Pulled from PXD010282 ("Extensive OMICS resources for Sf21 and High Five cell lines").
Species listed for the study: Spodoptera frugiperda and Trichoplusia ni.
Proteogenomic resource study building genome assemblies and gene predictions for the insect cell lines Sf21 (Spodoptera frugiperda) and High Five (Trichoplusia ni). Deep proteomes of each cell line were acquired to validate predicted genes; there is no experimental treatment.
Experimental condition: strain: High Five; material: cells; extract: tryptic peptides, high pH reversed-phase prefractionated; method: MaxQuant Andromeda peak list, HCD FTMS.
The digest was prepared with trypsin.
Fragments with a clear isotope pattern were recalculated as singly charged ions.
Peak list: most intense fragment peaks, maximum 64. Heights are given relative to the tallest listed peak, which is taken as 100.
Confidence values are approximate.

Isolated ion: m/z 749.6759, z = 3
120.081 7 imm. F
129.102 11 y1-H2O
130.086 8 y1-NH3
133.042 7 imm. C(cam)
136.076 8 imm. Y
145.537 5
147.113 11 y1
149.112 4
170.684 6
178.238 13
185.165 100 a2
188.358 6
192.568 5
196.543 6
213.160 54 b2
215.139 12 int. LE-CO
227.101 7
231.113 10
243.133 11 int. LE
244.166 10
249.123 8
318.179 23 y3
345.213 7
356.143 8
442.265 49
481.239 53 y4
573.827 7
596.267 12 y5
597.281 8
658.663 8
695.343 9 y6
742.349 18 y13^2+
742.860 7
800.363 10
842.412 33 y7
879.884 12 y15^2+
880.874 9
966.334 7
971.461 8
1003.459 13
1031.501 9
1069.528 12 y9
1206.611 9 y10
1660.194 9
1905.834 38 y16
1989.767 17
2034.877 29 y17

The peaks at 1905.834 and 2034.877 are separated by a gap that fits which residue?
Gap of 129.043 observed, consistent with residue mass 129.043 for glutamate (E).

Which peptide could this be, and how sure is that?
VLEFC(cam)DGGYHVQFVDYGNK
Estimated confidence: near certain, 99%

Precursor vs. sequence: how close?
Compared with the calculated m/z (749.6774), the error amounts to -1.9 ppm.

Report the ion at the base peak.
The ion observed at m/z 185.165 is a2. It represents the first 2 residues (VL), charge 1+, minus CO.

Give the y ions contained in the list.
y1, y3, y4, y5, y6, y7, y9, y10, y13, y15, y16 and y17.

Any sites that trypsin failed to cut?
Zero missed sites.